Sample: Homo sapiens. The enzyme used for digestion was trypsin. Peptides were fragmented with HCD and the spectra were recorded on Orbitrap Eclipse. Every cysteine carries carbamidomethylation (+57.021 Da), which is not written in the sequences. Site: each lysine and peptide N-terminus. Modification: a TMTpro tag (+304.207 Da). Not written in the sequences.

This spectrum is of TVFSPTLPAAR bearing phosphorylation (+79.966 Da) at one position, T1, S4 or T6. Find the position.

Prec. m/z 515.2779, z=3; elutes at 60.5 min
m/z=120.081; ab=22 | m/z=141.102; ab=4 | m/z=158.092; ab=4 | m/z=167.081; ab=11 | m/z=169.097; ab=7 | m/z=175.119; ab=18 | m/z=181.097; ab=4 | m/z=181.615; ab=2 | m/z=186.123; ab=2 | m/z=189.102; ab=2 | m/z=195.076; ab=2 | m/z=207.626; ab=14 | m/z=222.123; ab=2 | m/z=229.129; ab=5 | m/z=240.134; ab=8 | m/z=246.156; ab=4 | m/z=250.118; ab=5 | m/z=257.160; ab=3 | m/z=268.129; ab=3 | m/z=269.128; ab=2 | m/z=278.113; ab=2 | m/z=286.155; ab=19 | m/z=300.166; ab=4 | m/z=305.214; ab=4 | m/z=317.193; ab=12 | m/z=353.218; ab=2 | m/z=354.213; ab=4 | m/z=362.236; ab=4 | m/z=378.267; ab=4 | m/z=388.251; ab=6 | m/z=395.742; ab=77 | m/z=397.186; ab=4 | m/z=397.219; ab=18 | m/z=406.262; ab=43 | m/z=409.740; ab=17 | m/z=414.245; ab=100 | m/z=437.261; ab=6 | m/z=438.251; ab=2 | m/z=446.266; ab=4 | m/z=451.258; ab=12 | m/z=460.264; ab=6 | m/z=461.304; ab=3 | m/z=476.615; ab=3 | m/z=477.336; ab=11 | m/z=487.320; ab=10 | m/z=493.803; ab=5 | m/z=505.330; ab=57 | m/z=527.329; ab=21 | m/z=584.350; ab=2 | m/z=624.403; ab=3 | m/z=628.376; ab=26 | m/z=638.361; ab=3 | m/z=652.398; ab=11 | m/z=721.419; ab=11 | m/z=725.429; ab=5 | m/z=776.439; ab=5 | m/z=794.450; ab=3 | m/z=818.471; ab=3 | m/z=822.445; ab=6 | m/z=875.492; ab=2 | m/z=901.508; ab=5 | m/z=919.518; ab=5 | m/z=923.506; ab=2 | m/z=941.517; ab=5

The modification is on S4: TVFS[Phospho]PTLPAAR. The ion evidence from y6 at 628.376 and y7 at 725.429 matches a modified S4 and not a modification on T6. Placement on S4 fits b1 at 406.262, b2 at 505.330 and b3 at 652.398; placement on T1 does not.

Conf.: very strong
Fragment matches: 120.081 = imm(F) | 141.102 = int(PA-CO) | 158.092 = y1-NH3 | 169.097 = int(PA) | 175.119 = y1 | 207.626 = y4++ | 229.129 = y2-NH3 | 240.134 = int(PAA) | 246.156 = y2 | 300.166 = y3-NH3 | 305.214 = whole tag | 317.193 = y3 | 353.218 = int(LPAA) | 354.213 = y7-H2O++ | 378.267 = a1 | 397.219 = y4-NH3 | 406.262 = b1 | 414.245 = y4 | 477.336 = a2 | 487.320 = b2-H2O | 505.330 = b2 | 527.329 = y5 | 624.403 = a3 | 628.376 = y6 | 652.398 = b3 | 721.419 = b4-H3PO4 | 725.429 = y7 | 794.450 = y8-H3PO4 | 818.471 = b5-H3PO4 | 919.518 = b6-H3PO4 | 941.517 = y9-H3PO4